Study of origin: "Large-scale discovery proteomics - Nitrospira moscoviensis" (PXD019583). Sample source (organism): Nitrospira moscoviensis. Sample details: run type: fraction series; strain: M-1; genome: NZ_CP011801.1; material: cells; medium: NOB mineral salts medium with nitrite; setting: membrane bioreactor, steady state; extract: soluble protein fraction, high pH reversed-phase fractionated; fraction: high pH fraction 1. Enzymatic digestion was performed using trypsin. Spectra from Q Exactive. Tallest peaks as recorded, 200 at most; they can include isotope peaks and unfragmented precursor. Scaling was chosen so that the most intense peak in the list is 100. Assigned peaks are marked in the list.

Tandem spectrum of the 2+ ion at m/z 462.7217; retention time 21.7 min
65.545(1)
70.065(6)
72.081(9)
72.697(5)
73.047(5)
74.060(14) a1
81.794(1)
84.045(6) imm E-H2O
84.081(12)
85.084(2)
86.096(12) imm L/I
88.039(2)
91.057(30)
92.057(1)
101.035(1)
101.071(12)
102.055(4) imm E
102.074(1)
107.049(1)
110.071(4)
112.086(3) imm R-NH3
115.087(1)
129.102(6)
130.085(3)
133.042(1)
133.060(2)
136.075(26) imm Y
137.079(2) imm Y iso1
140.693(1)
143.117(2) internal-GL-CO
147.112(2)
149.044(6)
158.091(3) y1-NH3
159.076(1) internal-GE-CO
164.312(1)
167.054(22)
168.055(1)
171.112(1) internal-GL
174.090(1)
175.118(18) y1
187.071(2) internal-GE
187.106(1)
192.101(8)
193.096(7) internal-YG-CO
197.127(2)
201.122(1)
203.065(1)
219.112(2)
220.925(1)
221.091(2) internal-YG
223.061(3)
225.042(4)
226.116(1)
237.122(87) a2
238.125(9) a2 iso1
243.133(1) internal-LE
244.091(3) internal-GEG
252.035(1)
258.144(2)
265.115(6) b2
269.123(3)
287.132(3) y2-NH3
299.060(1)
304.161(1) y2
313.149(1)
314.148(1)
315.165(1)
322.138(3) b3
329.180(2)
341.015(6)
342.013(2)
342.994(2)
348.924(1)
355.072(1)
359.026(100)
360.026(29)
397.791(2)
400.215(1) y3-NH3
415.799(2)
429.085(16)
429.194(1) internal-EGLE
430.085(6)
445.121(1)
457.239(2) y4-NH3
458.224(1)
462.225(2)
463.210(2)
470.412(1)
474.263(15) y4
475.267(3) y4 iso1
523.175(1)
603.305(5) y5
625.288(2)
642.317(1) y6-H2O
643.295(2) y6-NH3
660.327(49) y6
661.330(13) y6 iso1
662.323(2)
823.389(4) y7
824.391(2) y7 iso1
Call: TYGEGLER - firm, 99%
Formula: C39H61N11O15
Precursor mass error: -6.5 ppm
Matched intensity: 47%
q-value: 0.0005
Protein match: Glycine--tRNA ligase beta subunit (glyS, A0A0K2GG37)
Protein positions: 235-242
Taxon: Nitrospira moscoviensis
Neutral mass: 923.429 Da
Residues the ladder does not order: G5-L6